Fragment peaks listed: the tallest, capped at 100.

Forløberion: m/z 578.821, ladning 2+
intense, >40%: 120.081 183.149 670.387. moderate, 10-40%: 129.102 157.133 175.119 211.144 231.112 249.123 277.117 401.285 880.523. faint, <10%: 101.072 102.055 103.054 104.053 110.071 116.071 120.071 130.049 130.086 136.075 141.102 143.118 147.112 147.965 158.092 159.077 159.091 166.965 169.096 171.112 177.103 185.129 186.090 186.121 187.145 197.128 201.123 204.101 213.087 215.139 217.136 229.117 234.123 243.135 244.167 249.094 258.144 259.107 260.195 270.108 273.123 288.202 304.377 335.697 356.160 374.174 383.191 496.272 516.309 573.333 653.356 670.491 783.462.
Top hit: EFPIPGDLIR
Reliability: 99%
Close rivals: none in contention
Modified residues: none
Theoretical neutral mass: 1155.6288 Da
Share of listed intensity explained: 76%
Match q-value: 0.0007
Protein: Phosphoglycerate dehydrogenase (PCOR1329_LOCUS62763, A0ABN9VZZ8)
Order not fixed by the main ion series: E1-F2
Peak identities: 175.119 = y1+; 288.202 = y2+; 401.285 = y3+; 516.309 = y4+; 573.333 = y5+; 670.387 = y6+; 335.697 = y6++; 783.462 = y7+; 880.523 = y8+; 277.117 = b2+; 374.174 = b3+; 158.092 = y1-NH3+; 653.356 = y6-NH3+; 259.107 = b2-H2O+; 356.160 = b3-H2O+; 102.055 = a1+; 249.123 = a2+; 183.149 = PI-CO internal; 201.123 = DL-CO internal; 211.144 = PI internal; 229.117 = DL internal; 270.108 = PGD internal; 383.191 = IPGD internal; 496.272 = PGDLI internal; 120.081 = Imm-F

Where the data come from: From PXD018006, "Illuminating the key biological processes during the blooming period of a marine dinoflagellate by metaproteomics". Sample species: Prorocentrum donghaiense. Experimental condition: material: cells (field phytoplankton); setting: coastal sea, dinoflagellate bloom area; extract: tryptic peptides, high-pH reversed-phase fraction. Proteolysis: trypsin. MS/MS on Q Exactive HF, fragmentation by HCD.